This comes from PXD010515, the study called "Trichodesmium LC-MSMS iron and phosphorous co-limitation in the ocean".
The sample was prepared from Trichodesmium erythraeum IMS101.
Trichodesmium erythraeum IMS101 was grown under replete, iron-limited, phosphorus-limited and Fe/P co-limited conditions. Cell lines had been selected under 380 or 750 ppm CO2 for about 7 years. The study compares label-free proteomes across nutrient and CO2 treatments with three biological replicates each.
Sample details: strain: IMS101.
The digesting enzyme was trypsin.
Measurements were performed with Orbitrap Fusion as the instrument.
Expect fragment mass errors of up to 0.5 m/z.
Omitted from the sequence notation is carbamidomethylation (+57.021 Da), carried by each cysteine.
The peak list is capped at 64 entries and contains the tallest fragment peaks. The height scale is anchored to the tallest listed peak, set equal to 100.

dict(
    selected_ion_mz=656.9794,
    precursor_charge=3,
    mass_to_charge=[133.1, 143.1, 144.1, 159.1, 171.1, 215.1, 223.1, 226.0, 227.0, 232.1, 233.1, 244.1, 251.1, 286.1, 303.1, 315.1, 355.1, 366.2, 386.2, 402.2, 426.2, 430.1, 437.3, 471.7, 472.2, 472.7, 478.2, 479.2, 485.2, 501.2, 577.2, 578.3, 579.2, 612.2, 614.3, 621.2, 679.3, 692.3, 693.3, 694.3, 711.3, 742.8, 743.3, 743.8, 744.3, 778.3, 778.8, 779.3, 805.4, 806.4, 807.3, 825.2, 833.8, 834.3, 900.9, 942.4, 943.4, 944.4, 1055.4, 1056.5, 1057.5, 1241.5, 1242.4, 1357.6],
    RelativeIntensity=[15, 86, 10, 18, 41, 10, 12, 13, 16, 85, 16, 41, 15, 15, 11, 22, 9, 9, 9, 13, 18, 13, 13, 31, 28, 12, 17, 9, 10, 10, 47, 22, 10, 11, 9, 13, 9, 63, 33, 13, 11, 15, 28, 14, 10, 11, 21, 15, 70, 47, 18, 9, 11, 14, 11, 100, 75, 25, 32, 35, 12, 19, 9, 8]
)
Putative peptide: AVDQAGADWIHIDVMDGR [high, 99%]
Calculated mass: 1967.9160 Da | Cleavages seen: 13 of 17 | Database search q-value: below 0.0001 | Source protein: Ribulose-phosphate 3-epimerase (rpe, Q111M3) | Species: Trichodesmium erythraeum | Precursor neutral mass: 1967.916 Da | Order taken from the database: A1-V2, G6-A7, M15-D16, G17-R18
Marked peaks:
942.4,y8
143.1,a2
232.1,y2
943.4,y8 isotope
805.4,y7
692.3,y6
577.2,y5
806.4,y7 isotope
171.1,b2
693.3,y6 isotope
1055.4,y9
471.7,y8++
743.3,y13++
578.3,y5 isotope
778.8,y14++
1241.5,y10
159.1,immonium W
478.2,y4
286.1,b3
621.2,y10++
711.3,b8-NH3
612.2,y10-H2O++
485.2,b5
215.1,y2-NH3
386.2,a4
1242.4,y10 isotope
679.3,y11++